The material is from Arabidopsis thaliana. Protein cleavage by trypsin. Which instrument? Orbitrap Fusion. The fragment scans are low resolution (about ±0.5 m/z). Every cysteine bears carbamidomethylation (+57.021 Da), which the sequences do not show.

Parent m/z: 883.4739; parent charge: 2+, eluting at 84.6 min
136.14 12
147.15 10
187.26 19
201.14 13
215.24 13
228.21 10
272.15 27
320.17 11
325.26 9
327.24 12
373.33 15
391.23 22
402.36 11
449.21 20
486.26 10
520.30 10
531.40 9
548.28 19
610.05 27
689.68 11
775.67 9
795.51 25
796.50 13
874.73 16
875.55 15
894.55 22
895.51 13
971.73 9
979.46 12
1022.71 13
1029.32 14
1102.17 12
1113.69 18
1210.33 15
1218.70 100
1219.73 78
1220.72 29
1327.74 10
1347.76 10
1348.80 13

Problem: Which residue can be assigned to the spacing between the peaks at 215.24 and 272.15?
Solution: It works out to 56.91, which fits glycine (G) (residue mass 57.02).

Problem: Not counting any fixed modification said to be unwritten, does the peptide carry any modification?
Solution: None to report.

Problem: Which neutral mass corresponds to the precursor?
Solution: 1764.933 Da = 2 × (m/z − 1.00728).

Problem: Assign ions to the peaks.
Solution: {"147.15": "y1", "373.33": "y3", "531.40": "y5", "795.51": "y7", "894.55": "y8", "1218.70": "y11", "610.05": "y11^2", "1347.76": "y12", "215.24": "b2", "272.15": "b3", "548.28": "b5", "187.26": "a2", "391.23": "a4", "520.30": "a5", "874.73": "p-18^2", "136.14": "Y immonium", "796.50": "y7 isotope", "895.51": "y8 isotope", "1219.73": "y11 isotope"}

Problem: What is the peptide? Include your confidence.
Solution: {"VDGFEPNIVTYGTLIK": "99%"}

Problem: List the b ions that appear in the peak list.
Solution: b2, b3 and b5.

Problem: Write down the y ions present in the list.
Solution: y1, y3, y5, y7, y8, y11 and y12.

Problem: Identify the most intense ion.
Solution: The ion y11 gives the peak at m/z 1218.70; it corresponds to the last 11 residues (PNIVTYGTLIK), charge 1+.